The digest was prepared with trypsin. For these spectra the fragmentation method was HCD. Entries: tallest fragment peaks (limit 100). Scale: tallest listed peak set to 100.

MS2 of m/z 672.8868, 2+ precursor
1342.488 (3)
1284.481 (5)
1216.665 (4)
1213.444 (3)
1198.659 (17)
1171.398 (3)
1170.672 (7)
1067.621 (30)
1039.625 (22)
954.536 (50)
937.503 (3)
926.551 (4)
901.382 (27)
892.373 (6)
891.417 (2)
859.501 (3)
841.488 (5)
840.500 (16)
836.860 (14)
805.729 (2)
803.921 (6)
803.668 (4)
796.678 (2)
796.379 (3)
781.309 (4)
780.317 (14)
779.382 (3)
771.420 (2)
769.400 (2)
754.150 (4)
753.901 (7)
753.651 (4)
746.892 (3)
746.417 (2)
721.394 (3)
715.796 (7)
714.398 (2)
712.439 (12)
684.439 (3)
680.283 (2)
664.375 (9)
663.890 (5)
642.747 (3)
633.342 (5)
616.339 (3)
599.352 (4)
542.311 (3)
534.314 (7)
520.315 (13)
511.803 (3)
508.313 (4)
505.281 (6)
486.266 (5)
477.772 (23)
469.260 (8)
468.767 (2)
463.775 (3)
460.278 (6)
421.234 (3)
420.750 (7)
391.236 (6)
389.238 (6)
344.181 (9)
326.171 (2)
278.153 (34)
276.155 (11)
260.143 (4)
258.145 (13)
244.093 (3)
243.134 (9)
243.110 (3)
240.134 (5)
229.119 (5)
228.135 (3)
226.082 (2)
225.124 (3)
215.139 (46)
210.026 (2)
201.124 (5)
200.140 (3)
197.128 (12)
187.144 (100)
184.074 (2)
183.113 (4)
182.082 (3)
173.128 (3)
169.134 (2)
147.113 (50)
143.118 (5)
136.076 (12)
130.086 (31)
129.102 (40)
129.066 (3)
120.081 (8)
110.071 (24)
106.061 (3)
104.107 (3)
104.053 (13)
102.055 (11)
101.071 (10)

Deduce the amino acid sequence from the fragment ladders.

The precursor sits at m/z 672.8868 with charge 2+, so the neutral mass is 1343.759 Da.

y series, read from the C-terminus, starting from water plus a proton (19.018):
y1 147.113: +128.095 = K
y2 278.153: +131.040 = M
y3 391.236: +113.083 = L/I
y4 505.281: +114.045 = N
y5 633.342: +128.061 = Q
y6 746.417: +113.075 = L/I
y7 859.501: +113.084 = L/I
Subtract the last y ion from the whole peptide (MH+): 485.27 = a stretch of undetermined residues

b ladder, read from the N-terminal end, beginning with a proton (1.007):
b2 201.124: +200.117 = a mass that would fit L/I + S, or T + V
b4 486.266: +285.142 = a mass that would fit E + R, or V + W
b5 599.352: +113.086 = L/I
b6 712.439: +113.087 = L/I
b7 840.500: +128.061 = Q
b8 954.536: +114.036 = N
b9 1067.621: +113.085 = L/I
b10 1198.659: +131.038 = M
Subtracting water and the last b ion from MH+: 128.10 = K

What the steps support is {200.117}{285.142}LLQNLMK; they leave the rest open. Any L could be I.

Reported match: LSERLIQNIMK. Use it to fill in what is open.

LS accounts for the 200.117 gap (calc. 200.116).
ER accounts for the 285.142 gap (calc. 285.144).
Total: 1343.760 Da calculated, 1343.759 Da from the precursor.

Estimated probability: 99%
Explained peaks: 147.113 = y1, 278.153 = y2, 391.236 = y3, 505.281 = y4, 633.342 = y5, 746.417 = y6, 859.501 = y7, 508.313 = y8²⁺, 616.339 = y10²⁺, 201.124 = b2, 486.266 = b4, 599.352 = b5, 712.439 = b6, 840.500 = b7, 420.750 = b7²⁺, 954.536 = b8, 477.772 = b8²⁺, 1067.621 = b9, 534.314 = b9²⁺, 1198.659 = b10, 129.102 = y1-H2O, 130.086 = y1-NH3, 260.143 = y2-H2O, 183.113 = b2-H2O, 937.503 = b8-NH3, 468.767 = b8-H2O²⁺, 469.260 = b8-NH3²⁺, 173.128 = a2, 684.439 = a6, 1039.625 = a9, 1170.672 = a10, 663.890 = precursor-H2O²⁺, 664.375 = precursor-NH3²⁺, 101.071 = immonium Q, 102.055 = immonium E, 104.053 = immonium M